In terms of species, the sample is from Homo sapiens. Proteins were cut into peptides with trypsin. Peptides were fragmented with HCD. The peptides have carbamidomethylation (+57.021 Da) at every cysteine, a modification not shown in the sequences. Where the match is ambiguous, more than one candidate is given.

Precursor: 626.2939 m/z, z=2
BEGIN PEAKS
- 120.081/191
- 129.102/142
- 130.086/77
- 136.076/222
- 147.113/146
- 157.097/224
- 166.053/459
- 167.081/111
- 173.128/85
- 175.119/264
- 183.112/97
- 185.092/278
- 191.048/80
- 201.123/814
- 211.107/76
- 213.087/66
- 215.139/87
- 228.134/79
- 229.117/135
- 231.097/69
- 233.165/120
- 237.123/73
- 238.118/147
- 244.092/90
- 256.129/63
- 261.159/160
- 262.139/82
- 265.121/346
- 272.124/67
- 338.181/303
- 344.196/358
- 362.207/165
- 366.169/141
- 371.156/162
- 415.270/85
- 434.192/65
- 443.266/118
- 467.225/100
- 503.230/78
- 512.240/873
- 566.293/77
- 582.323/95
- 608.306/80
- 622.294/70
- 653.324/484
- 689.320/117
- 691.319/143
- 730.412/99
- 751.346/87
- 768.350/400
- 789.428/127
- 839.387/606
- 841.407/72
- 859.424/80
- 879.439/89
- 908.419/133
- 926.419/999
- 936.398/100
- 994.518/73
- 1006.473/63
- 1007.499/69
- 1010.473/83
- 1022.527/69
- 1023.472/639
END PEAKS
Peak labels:
175.119	y1
338.181	y2
467.225	y3
566.293	y4
653.324	y5
768.350	y6
839.387	y7
926.419	y8
1023.472	y9
512.240	y9++
229.117	b2
503.230	y9-H2O++
211.107	b2-H2O
201.123	a2
157.097	int. PS-CO
167.081	int. PS-H2O
185.092	int. PS
238.118	int. PSA-H2O
256.129	int. PSA
371.156	int. PSAD
136.076	Y immonium
Shortlist:
- DLPSADSVQ[Deamidated]YR	99%
PTMs: deamidation on Q9
Theoretical neutral mass: 1250.5779 Da
Precursor error: -3.7 ppm
Matched intensity: 58%
Bond coverage: 9 of 10
Source protein: Nuclear pore complex protein Nup205 (NUP205, Q92621)
Residues: 572-582
Protein's organism: Homo sapiens